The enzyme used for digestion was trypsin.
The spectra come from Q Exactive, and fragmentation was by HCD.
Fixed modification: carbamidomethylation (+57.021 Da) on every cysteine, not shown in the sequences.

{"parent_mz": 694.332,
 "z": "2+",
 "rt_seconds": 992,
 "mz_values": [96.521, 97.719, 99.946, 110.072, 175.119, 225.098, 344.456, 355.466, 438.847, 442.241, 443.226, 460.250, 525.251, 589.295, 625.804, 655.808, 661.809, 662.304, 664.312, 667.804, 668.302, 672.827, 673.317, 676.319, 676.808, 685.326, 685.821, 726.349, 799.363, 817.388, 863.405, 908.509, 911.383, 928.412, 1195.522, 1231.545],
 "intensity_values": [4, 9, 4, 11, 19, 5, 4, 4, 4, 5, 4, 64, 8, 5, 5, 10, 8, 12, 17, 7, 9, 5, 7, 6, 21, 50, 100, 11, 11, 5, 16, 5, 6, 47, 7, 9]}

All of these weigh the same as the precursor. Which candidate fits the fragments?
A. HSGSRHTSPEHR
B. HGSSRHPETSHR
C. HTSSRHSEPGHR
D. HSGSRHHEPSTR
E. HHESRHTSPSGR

Best fit: D
The number of matched b and y ions is 7 for A, 6 for B, 2 for C, 11 for D and 2 for E.

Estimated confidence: 99%
Identified fragments: y1 at 175.119; y4 at 460.250; y5 at 589.295; y6 at 726.349; y7 at 863.405; y11 2+ at 625.804; b2 at 225.098; b5 at 525.251; b6 at 662.304; b7 at 799.363; b8 at 928.412; y4-H2O at 442.241; y4-NH3 at 443.226; b8-NH3 at 911.383; b11-H2O at 1195.522; precursor-H2O 2+ at 685.326; precursor-NH3 2+ at 685.821; H immonium at 110.072